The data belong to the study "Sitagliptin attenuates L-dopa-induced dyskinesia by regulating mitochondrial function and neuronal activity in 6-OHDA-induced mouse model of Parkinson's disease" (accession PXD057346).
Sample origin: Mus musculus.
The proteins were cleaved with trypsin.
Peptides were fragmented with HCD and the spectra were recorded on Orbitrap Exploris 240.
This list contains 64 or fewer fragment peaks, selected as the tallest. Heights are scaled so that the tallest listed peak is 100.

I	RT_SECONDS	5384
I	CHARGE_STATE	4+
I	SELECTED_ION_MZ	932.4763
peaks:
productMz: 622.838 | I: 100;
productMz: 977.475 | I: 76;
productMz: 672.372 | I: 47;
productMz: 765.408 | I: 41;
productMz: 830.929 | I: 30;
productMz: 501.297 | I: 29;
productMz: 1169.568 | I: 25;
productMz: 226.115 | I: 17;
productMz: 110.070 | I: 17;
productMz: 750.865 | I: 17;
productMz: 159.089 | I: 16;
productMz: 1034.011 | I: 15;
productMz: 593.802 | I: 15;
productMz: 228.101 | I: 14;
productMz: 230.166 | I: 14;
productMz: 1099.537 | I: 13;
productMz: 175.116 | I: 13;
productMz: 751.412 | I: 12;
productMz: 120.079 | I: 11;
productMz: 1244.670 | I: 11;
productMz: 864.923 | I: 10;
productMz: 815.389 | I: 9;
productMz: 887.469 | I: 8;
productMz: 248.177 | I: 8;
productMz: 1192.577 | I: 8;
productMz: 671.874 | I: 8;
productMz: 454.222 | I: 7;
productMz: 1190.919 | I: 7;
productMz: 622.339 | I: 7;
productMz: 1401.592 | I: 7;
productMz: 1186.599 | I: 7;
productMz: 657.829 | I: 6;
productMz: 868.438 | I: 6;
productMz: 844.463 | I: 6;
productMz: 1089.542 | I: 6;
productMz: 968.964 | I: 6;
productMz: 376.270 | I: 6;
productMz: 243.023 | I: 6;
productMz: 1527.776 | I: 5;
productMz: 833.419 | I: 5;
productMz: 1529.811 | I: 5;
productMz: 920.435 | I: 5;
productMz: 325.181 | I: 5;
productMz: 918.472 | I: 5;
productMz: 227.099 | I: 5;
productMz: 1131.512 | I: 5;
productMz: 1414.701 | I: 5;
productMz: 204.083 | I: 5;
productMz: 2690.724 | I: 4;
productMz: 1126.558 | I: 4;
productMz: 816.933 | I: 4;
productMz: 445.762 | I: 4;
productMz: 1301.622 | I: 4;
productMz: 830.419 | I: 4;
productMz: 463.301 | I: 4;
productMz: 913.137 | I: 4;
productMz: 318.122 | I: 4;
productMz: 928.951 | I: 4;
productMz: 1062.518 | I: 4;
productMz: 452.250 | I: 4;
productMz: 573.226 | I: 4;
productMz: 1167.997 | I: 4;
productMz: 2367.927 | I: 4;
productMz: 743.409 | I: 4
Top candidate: [+229.1629]-EK[+229.1629]LGDQDVWMLPQVEWQPGETLRGTAER
Assignment confidence: strong, 90%
Mods: a TMT 6/10/11-plex tag on the N-terminus and a TMT 6/10/11-plex tag on K2; Calculated mass: 3725.9241 Da; Error: -12.9 ppm; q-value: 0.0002; From protein: Large ribosomal subunit protein mL46 (Mrpl46, Q9EQI8); Residues: 161-188; Species: Mus musculus; Residues whose order the peaks leave open: E1-D5, Q6-D7, G19-E20, T21-E27
Fragment ions:
ion	m/z
immonium W	159.089
y1	175.116
int PQ	226.115
whole tag	230.166
int WM	318.122
int PQV	325.181
y8++	452.250
int PQVE	454.222
b5++	501.297
y11++	593.802
b7++	622.838
y12++	657.829
b8++	672.372
y13++	750.865
b9++	765.408
y14++	815.389
b10++	830.929
y15++	864.923
b11++	887.469
y16-NH3++	920.435
y16++	928.951
y17-NH3++	968.964
y17++	977.475
y18++	1034.011
y10	1089.542
y19++	1099.537
y11-NH3	1169.568
y11	1186.599
y20++	1192.577
b7	1244.670
b9	1529.811